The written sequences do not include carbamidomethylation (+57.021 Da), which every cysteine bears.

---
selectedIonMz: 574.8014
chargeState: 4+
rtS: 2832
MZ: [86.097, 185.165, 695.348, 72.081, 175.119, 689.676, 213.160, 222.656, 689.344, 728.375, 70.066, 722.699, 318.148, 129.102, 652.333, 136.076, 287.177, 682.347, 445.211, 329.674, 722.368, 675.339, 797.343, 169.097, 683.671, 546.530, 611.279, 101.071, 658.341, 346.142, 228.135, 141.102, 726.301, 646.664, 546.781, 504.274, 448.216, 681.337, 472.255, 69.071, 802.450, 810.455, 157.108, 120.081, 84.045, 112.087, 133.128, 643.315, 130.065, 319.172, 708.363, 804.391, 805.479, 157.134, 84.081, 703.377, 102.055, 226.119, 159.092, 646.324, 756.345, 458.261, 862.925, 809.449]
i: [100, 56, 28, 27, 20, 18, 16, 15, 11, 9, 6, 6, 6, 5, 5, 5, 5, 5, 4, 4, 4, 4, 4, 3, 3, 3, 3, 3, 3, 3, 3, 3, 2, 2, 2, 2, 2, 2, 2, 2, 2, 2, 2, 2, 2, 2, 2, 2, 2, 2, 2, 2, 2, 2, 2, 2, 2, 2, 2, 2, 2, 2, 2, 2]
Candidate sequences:
1) LVEAIRTNYNDRYDEIRR: probable, 90%
Modifications: none
Elemental formula: C98H158N32O32
Calculated mass: 2295.1720 Da
Share of listed intensity explained: 67%
Bond coverage: 7 of 17
Protein: Large ribosomal subunit protein eL8 (RPL7A, P62424)
Residues: 218-235
Protein's organism: Homo sapiens
Observed mass: 2295.176 Da
Peak identities: 72.081 imm. V, 84.045 imm. E-18, 86.097 imm. L/I, 102.055 imm. E, 112.087 imm. R-17, 136.076 imm. Y, 157.108 y1-18, 175.119 y1, 185.165 a2, 213.160 b2, 222.656 y3(2+), 287.177 y4(2+), 504.274 y7(2+), 546.530 y17(4+), 546.781 y17(4+) 13C, 652.333 y15(3+), 695.348 y16(3+), 728.375 y17(3+)

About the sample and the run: The sample was prepared from Homo sapiens. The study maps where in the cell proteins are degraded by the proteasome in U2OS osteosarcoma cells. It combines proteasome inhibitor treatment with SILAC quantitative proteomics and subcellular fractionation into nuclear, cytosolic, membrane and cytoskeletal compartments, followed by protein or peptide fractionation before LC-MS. The sample: strain: U2OS; material: cells; method: SILAC labelling, Q Exactive. Proteolysis: trypsin. Spectra were acquired by HCD fragmentation.